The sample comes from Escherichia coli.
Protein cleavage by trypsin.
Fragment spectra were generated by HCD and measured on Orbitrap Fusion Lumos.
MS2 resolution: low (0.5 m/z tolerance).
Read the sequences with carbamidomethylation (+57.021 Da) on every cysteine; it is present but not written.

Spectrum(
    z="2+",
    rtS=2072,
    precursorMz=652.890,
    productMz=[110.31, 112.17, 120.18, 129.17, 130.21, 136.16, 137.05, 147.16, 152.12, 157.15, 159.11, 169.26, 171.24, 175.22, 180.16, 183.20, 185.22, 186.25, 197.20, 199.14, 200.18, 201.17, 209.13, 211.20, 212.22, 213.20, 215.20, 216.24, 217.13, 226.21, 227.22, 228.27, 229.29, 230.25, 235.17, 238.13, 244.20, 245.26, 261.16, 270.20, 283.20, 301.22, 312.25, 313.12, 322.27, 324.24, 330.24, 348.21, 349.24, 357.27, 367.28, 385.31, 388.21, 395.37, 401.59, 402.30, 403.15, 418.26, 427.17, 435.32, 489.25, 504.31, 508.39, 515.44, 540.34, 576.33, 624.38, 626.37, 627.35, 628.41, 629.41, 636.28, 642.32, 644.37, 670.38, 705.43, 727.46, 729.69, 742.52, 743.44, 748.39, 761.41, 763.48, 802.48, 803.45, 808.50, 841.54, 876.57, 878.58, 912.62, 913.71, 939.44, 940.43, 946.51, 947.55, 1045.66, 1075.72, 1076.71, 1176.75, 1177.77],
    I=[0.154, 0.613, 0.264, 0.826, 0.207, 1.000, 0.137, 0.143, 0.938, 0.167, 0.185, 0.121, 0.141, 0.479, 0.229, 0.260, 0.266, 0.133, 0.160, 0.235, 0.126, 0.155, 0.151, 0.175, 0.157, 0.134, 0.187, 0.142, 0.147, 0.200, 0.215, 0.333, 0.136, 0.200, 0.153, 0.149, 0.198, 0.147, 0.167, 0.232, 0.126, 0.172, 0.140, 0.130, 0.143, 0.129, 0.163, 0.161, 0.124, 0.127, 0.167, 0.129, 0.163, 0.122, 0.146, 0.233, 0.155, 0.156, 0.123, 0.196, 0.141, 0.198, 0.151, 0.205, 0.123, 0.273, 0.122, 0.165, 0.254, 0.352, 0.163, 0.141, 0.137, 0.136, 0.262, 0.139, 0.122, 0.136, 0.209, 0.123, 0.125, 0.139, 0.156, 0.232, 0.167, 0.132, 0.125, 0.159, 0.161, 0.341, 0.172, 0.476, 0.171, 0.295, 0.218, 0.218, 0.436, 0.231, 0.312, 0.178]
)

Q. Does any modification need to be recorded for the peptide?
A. No, none to report.

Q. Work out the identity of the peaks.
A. {"175.22": "y1+", "402.30": "y4+", "515.44": "y5+", "628.41": "y6+", "742.52": "y7+", "912.62": "y9+", "1075.72": "y10+", "1176.75": "y11+", "230.25": "b2+", "157.15": "y1-H2O+", "385.31": "y4-NH3+", "136.16": "immonium Y", "629.41": "y6+ iso1", "743.44": "y7+ iso1", "913.71": "y9+ iso1", "1076.71": "y10+ iso1", "1177.77": "y11+ iso1"}

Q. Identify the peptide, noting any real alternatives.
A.
#1 KTYGLNLIGGIR, probability 99%

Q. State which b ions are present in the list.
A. b2.

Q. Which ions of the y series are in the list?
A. y1, y4, y5, y6, y7, y9, y10 and y11.

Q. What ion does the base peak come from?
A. m/z 136.16 is assigned as immonium Y, that is, the immonium ion of tyrosine.